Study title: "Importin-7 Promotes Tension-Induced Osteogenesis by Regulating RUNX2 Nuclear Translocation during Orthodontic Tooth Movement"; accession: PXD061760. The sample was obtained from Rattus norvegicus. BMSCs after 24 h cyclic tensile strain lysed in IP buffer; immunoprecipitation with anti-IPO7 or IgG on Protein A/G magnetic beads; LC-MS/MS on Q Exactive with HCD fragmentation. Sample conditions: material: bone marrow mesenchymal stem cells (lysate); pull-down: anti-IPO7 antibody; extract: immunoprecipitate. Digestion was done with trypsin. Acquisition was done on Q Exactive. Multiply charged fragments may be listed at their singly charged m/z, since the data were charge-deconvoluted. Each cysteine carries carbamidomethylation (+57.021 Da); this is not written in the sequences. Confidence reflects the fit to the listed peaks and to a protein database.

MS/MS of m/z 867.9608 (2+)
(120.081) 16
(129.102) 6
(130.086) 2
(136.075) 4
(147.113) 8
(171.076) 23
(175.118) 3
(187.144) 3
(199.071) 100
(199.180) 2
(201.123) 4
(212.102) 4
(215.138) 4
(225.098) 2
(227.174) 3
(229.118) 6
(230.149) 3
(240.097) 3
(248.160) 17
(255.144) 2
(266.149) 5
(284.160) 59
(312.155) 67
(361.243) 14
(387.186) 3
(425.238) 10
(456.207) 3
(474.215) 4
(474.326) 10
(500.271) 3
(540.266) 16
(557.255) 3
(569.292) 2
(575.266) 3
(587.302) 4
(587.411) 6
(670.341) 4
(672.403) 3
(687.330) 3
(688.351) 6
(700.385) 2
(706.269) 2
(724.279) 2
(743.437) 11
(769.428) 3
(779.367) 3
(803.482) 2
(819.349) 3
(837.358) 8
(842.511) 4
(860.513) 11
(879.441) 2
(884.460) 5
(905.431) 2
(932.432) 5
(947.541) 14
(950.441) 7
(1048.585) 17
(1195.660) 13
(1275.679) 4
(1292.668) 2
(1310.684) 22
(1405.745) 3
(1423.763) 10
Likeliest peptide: [Delta:H(2)C(2)]-DGIIDFTSGSELLITK
Posterior probability: 0.90
Precursor error: -1.0 ppm
Share of listed intensity explained: 80%
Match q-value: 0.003
From protein: Unconventional myosin-Ic (Myo1c, Q63355)
Measured neutral mass: 1733.907 Da
Stretches of unproven order: D1-G2, S10-E11
Fragment assignments:
199.071,b2+
312.155,b3+
284.160,a3+
171.076,a2+
1310.684,y12+
1048.585,y10+
248.160,y2+
540.266,b5+
120.081,F immonium
361.243,y3+
947.541,y9+
1195.660,y11+
860.513,y8+
474.326,y4+
425.238,b4+
1423.763,y13+
147.113,y1+
129.102,y1-H2O+
229.118,internal ID
587.411,y5+
932.432,b9+
201.123,internal ID-CO
215.138,internal IT
187.144,internal IT-CO
387.186,internal GSEL
227.174,internal II
230.149,y2-H2O+
687.330,b6+
1405.745,y13-H2O+
803.482,y7+
130.086,y1-NH3+
199.180,internal II-CO
1292.668,y12-H2O+